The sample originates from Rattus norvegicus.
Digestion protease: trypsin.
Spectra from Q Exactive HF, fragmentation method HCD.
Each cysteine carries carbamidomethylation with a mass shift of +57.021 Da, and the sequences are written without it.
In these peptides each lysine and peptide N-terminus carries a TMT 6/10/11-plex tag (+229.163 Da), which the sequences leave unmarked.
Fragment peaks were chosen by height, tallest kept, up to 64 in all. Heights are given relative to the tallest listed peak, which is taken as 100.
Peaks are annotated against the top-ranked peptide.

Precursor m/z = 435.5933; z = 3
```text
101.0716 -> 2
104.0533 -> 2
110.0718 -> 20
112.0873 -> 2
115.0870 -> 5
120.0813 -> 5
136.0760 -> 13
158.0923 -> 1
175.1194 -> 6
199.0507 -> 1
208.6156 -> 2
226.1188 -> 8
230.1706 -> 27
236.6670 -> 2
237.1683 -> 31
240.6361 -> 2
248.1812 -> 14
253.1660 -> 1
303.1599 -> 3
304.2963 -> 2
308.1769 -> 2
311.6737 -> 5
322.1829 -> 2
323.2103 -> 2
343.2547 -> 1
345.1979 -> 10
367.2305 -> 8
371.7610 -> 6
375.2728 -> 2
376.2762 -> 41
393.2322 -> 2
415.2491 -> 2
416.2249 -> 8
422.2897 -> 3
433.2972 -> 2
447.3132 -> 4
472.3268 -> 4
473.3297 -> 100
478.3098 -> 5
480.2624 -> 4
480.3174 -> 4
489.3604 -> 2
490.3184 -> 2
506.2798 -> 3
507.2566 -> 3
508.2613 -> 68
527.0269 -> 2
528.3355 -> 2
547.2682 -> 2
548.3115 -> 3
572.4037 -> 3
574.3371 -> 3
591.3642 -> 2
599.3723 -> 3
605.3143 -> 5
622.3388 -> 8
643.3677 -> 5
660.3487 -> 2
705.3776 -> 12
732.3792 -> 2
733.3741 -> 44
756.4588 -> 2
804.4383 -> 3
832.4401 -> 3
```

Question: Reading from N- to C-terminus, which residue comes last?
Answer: Lysine, K.

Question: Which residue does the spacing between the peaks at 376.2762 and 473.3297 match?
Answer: The spacing comes out at 97.0535. That corresponds to proline (P), residue mass 97.0528.

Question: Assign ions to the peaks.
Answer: 101.0716 [imm(Q)] | 136.0760 [imm(Y)] | 226.1188 [int(PQ)] | 230.1706 [intact tag] | 237.1683 [y2^2+] | 345.1979 [b1] | 376.2762 [y1] | 473.3297 [y2] | 480.2624 [a2] | 508.2613 [b2] | 572.4037 [y3] | 605.3143 [b3] | 705.3776 [a4] | 733.3741 [b4] | 832.4401 [b5]

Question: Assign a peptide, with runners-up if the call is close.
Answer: DYPQVPK, confident
Another precursor seems to contribute: HIYLMPSGR [z=3] - 175.1194 [y1] | 416.2249 [y4] | 480.3174 [b2] | 547.2682 [y5] | 660.3487 [y6] | 756.4588 [b4]